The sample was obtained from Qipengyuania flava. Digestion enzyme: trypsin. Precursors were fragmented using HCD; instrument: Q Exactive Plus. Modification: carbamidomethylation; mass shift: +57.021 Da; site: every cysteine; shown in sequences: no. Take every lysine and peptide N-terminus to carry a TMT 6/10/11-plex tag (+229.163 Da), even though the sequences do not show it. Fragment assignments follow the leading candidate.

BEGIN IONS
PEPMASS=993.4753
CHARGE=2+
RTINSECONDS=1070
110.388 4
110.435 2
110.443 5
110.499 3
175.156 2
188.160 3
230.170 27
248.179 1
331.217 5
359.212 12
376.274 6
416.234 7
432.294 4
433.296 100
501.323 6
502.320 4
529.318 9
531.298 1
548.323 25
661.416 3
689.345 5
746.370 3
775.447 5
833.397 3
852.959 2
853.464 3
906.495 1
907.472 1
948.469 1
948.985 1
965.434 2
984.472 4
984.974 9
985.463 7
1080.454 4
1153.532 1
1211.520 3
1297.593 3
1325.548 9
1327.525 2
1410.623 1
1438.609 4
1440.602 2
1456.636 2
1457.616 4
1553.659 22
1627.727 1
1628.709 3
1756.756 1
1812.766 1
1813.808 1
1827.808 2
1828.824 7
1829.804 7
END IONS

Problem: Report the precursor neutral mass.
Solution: 1984.936 Da. Working: subtract the proton mass 1.00728 from the m/z, then multiply by 2.

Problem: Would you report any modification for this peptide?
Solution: Yes. Modification entry: deamidation on N12.

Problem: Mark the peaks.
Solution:
y(1)+ +K: 376.274
y(2)+ +G: 433.296
y(3)+ +N(+0.98): 548.323
y(4)+ +L: 661.416
y(5)+ +N: 775.447
y(6)+ +M: 906.495
y(8)+ +CS: 1153.532
y(10)+ +GS: 1297.593
y(11)+ +C: 1457.616
y(13)+ +GI: 1627.727
b(1)+ +E: 359.212
b(2)+ +G: 416.234
b(3)+ +I: 529.318
b(4)+ +C: 689.345
b(5)+ +G: 746.370
b(6)+ +S: 833.397
b(8)+ +CS: 1080.454
b(9)+ +M: 1211.520
b(10)+ +N: 1325.548
b(11)+ +L: 1438.609
b(12)+ +N(+0.98): 1553.659
y(3)-NH3+: 531.298
y(11)-NH3+: 1440.602
a(1)+: 331.217
a(3)+: 501.323
precursor-H2O++: 984.472
precursor-NH3++: 984.974
intact tag: 230.170

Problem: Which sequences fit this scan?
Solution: EGICGSCSMNLN(+0.98)GK
Est. probability: 99%
Next best: none